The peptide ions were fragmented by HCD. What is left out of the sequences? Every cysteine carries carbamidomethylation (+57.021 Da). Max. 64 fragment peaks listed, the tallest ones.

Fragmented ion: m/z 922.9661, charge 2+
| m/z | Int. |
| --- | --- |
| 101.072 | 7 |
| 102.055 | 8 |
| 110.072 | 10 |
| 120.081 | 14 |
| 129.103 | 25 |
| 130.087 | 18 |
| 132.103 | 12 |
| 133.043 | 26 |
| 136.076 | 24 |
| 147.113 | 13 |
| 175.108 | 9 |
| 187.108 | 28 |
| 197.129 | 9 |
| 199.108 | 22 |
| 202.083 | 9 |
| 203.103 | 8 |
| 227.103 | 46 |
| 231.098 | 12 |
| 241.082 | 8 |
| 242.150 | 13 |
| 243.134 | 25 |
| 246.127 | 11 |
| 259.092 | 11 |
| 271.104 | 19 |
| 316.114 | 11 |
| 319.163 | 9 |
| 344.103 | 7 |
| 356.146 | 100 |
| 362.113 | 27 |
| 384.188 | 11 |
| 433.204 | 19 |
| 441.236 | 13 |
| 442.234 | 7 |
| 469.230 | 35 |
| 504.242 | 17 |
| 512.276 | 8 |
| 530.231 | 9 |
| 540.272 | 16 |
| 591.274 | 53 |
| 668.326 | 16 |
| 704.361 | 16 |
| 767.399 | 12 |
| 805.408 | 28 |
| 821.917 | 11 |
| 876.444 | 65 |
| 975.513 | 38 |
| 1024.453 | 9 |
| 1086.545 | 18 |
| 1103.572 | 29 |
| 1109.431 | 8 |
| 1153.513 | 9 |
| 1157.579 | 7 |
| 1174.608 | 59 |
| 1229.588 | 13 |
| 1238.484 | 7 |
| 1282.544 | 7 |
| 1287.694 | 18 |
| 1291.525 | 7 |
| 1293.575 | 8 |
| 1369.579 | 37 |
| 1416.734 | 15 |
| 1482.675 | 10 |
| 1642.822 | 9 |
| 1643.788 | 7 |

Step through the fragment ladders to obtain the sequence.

The precursor ion (m/z 922.9661, charge 2+) has a neutral mass of 1843.918 Da.

The y series goes from the C-terminus, and its starting value is water plus a proton (19.018):
y1 147.113: +128.095 = K
y3 319.163: +172.050 = maybe D + G; order not shown
y4 433.204: +114.041 = N
y5 504.242: +71.038 = A
y6 591.274: +87.032 = S
y7 704.361: +113.087 = L/I
y8 805.408: +101.047 = T
y9 876.444: +71.036 = A
y10 975.513: +99.069 = V
y11 1103.572: +128.059 = Q
y12 1174.608: +71.036 = A
y13 1287.694: +113.086 = L/I
y14 1416.734: +129.040 = E
y16 1642.822: +226.088 = maybe E + P; order not shown
Interval from the last y ion to the full peptide (MH+): 202.10 = a gap consistent with T + T

Result: {202.10}{226.088}ELAQVATLSAN{172.050}K, incomplete where a mass is shown. L is written for L/I.

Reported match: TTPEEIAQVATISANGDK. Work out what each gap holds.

202.10 = TT (calculated 202.095)
226.088 = PE (calculated 226.095)
172.050 = GD (calculated 172.048)
Whole peptide: calculated 1843.916 Da, measured 1843.918.

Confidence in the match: very strong, 99%
Assignments: 356.146 = int PEE, 876.444 = y9, 1174.608 = y12, 591.274 = y6, 975.513 = y10, 469.230 = int PEEI, 1103.572 = y11, 805.408 = y8, 129.103 = y1-H2O, 433.204 = y4, 1287.694 = y13, 130.087 = y1-NH3, 1086.545 = y11-NH3, 504.242 = y5, 540.272 = int PEEIA, 668.326 = int PEEIAQ, 704.361 = y7, 1416.734 = y14, 147.113 = y1, 821.917 = y16 2+, 175.108 = a2, 319.163 = y3, 1642.822 = y16, 102.055 = imm(E), 203.103 = b2, 101.072 = imm(Q), 1157.579 = y12-NH3, 442.234 = int EIAQ